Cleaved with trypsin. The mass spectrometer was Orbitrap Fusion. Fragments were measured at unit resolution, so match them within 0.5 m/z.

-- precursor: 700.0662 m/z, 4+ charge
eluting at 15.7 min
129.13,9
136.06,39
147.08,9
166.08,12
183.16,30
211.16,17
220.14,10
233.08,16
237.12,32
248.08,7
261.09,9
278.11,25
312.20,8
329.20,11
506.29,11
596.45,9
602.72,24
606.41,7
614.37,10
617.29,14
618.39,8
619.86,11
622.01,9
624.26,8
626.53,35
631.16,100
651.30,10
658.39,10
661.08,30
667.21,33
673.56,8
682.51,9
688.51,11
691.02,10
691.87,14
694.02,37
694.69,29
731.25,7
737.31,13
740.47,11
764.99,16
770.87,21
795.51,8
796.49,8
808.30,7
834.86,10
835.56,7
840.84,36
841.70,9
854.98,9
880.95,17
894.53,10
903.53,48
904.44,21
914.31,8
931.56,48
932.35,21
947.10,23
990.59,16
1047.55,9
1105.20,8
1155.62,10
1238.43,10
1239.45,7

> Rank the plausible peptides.
YNPLTDNSSPTQDHTDGSHLNEQAR (99%)

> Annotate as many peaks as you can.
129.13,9 ?
136.06,39 immonium Y
147.08,9 ?
166.08,12 ?
183.16,30 ?
211.16,17 ?
220.14,10 ?
233.08,16 ?
237.12,32 ?
248.08,7 ?
261.09,9 b2-NH3
278.11,25 b2
312.20,8 ?
329.20,11 ?
506.29,11 y9^2+
596.45,9 ?
602.72,24 y16^3+
606.41,7 ?
614.37,10 y11^2+
617.29,14 y5
618.39,8 ?
619.86,11 ?
622.01,9 ?
624.26,8 ?
626.53,35 ?
631.16,100 ?
651.30,10 ?
658.39,10 ?
661.08,30 y18^3+
667.21,33 ?
673.56,8 ?
682.51,9 ?
688.51,11 ?
691.02,10 ?
691.87,14 ?
694.02,37 ?
694.69,29 ?
731.25,7 ?
737.31,13 y20^3+
740.47,11 y13^2+
764.99,16 ?
770.87,21 y21^3+
795.51,8 y14-H2O^2+
796.49,8 ?
808.30,7 ?
834.86,10 ?
835.56,7 ?
840.84,36 y23^3+
841.70,9 ?
854.98,9 y15^2+
880.95,17 ?
894.53,10 ?
903.53,48 y16^2+
904.44,21 ?
914.31,8 ?
931.56,48 ?
932.35,21 ?
947.10,23 y17^2+
990.59,16 y18^2+
1047.55,9 y19^2+
1105.20,8 y20^2+
1155.62,10 y21^2+
1238.43,10 ?
1239.45,7 ?

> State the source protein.
Protein tramtrack, beta isoform (ttk, P17789, Drosophila melanogaster), residues 320 to 344.

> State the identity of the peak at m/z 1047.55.
m/z 1047.55: y19^2+, the last 19 residues (NSSPTQDHTDGSHLNEQAR), charge 2+.